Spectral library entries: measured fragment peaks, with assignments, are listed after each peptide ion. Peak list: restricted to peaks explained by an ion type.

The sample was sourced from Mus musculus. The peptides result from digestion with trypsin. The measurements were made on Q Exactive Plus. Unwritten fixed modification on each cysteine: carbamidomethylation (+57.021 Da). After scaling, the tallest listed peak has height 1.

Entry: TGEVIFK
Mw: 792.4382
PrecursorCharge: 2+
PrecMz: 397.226
mz_values: [72.081, 74.061, 84.045, 84.081, 86.097, 102.055, 120.081, 129.102, 130.086, 131.081, 141.065, 147.112, 159.076, 185.165, 187.071, 201.123, 213.160, 229.118, 233.165, 261.159, 270.108, 276.170, 286.139, 288.118, 294.181, 324.193, 342.202, 369.177, 387.185, 399.224, 407.264, 506.334, 617.362, 635.375, 692.397]
intensity_values: [0.167, 1.000, 0.231, 0.163, 0.407, 0.111, 0.154, 0.209, 0.141, 0.227, 0.042, 0.290, 0.340, 0.046, 0.091, 0.014, 0.048, 0.073, 0.040, 0.025, 0.042, 0.070, 0.169, 0.099, 0.433, 0.013, 0.053, 0.012, 0.031, 0.054, 0.132, 0.135, 0.026, 0.066, 0.221]
ann: ["immonium V", "a1", "immonium E-H2O", "immonium K-NH3", "immonium L/I", "immonium E", "immonium F", "y1-H2O", "y1-NH3", "a2", "b2-H2O", "y1", "b2", "int(VI-CO)", "int(GE)", "int(EV-CO)", "int(VI)", "int(EV)", "int(IF-CO)", "int(IF)", "b3-H2O", "y2-H2O", "int(GEV)", "b3", "y2", "int(EVI-H2O)", "int(EVI)", "b4-H2O", "b4", "int(GEVI)", "y3", "y4", "y5-H2O", "y5", "y6"]
Match confidence: 99%